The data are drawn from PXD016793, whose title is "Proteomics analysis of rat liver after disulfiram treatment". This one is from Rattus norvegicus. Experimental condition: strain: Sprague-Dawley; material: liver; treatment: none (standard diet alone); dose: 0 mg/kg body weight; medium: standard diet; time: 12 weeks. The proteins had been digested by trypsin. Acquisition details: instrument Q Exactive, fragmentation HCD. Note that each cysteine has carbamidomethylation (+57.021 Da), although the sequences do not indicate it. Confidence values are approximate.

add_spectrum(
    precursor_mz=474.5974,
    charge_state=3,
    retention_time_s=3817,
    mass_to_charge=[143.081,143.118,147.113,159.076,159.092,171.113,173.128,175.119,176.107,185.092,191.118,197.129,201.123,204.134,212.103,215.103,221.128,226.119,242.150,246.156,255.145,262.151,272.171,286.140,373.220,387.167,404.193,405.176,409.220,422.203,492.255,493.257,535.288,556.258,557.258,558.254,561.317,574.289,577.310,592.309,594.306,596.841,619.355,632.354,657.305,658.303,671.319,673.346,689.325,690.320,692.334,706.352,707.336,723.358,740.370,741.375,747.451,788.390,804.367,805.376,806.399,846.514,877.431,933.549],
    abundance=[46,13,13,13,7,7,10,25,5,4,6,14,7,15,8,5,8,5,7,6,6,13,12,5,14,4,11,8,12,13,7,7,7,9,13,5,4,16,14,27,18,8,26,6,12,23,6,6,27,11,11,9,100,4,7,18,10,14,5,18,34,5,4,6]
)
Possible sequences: {"ASAASTSVKPIFSR": "99%"}
Modifications: none; Theoretical neutral mass: 1420.7674 Da; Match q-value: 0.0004; From protein: NADH dehydrogenase [ubiquinone] 1 alpha subcomplex subunit 6 (Ndufa6, D4A3V2); Residues: 12-25; Protein's organism: Rattus norvegicus; Precursor neutral mass: 1420.770 Da; Specificity: one end was not made by the enzyme
Matched peaks: 159.08: b2, 175.12: y1, 212.10: b3-H2O, 262.15: y2, 409.22: y3, 558.25: b7-H2O, 561.32: y10 2+, 596.84: y11 2+, 619.36: y5, 632.35: y12 2+, 747.45: y6, 846.51: y7, 933.55: y8